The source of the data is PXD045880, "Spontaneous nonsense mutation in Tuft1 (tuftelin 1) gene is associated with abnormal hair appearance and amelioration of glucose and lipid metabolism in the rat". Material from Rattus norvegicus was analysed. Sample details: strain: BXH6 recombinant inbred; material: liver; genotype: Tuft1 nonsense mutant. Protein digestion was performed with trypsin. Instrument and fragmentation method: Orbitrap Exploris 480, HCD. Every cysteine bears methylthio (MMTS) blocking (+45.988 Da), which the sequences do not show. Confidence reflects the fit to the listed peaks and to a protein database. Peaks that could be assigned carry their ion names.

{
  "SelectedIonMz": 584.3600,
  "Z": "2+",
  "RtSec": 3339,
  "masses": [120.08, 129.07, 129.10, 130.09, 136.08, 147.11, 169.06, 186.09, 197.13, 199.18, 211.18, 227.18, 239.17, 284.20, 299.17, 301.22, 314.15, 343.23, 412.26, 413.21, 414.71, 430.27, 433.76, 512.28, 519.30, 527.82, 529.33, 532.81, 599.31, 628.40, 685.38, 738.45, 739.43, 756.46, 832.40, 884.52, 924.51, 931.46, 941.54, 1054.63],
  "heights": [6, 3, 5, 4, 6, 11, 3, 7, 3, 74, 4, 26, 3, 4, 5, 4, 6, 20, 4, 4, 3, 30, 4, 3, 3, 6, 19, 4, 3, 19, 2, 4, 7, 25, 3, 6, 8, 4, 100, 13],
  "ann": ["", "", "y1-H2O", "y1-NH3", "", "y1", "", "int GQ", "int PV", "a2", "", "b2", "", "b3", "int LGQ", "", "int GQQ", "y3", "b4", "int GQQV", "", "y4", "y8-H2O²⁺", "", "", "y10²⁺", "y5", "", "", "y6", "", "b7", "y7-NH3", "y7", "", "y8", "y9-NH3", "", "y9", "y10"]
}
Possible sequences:
1) LLGQQVVSPVK (confidence 0.99)
Mods: none | Chemical formula: C53H94N14O15 | Theoretical neutral mass: 1166.7023 Da | Mass error: +2.7 ppm | Bonds covered: 9 of 10 | Source protein: Malonyl-CoA-acyl carrier protein transacylase (Mcat, D3ZPF2) | Precursor neutral mass: 1166.705 Da | Stretches of unproven order: P9-V10